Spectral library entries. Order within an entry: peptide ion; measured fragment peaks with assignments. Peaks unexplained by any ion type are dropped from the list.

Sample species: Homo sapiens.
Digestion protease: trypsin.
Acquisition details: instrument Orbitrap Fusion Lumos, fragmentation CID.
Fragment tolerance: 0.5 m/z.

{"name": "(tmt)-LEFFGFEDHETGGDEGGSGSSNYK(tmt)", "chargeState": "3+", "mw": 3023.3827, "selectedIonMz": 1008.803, "peak_list": [[343.25,7.5,"b1"],[376.38,10.0,"y1"],[472.28,8.2,"b2"],[539.53,9.1,"y2"],[619.40,12.7,"b3"],[653.50,24.0,"y3"],[676.64,59.4,"b9++"],[740.70,54.1,"y4"],[791.51,45.0,"b11++"],[811.21,17.5,"b12-H2O++"],[820.24,23.5,"b12++"],[823.53,9.9,"b5"],[827.51,21.5,"y5"],[837.69,7.3,"y15++"],[848.45,17.1,"b13++"],[884.56,28.2,"y6"],[885.40,9.7,"y6 iso1"],[905.89,49.6,"y16++ or b14++"],[961.61,17.1,"b15-H2O++"],[970.77,66.8,"b15++ or b6"],[971.59,34.0,"y7"],[1027.71,16.0,"b17++"],[1028.61,14.9,"y8"],[1062.25,19.5,"b18-H2O++"],[1085.61,54.9,"y9"],[1086.60,32.9,"y9 iso1"],[1099.73,34.3,"b7 or b19++"],[1130.23,9.9,"y20++"],[1143.32,8.6,"b20++"],[1196.77,11.3,"b8-H2O or y10-H2O"],[1197.65,11.6,"y10-NH3 or b8-NH3"],[1214.71,100.0,"y10 or b8"],[1329.64,10.1,"y11"],[1330.65,8.7,"y11 iso1"],[1351.70,16.0,"b9"],[1352.73,12.6,"b9 iso1"],[1386.61,13.1,"y12"],[1387.75,9.4,"y12 iso1"],[1443.67,29.1,"y13"],[1444.78,25.0,"y13 iso1"],[1480.66,10.1,"b10"],[1481.71,7.4,"b10 iso1"],[1526.76,8.3,"y14-H2O"],[1544.74,42.8,"y14"],[1545.75,43.4,"y14 iso1"]]}
Posterior probability: 0.99

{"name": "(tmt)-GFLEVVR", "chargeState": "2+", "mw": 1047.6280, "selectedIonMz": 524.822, "peak_list": [[158.13,3.4,"y1-NH3"],[175.13,30.1,"y1"],[257.21,8.9,"y2-NH3"],[287.25,4.0,"b1"],[373.35,50.1,"y3"],[406.27,4.8,"a2"],[434.31,12.0,"b2"],[515.89,67.0,"prec-H2O++"],[547.44,17.3,"b3"],[615.47,6.6,"y5"],[648.45,8.1,"a4"],[676.47,100.0,"b4"],[747.52,7.7,"a5"],[762.53,7.9,"y6"],[775.55,93.0,"b5"],[846.62,5.1,"a6"],[874.60,65.7,"b6"]]}
Posterior probability: 0.99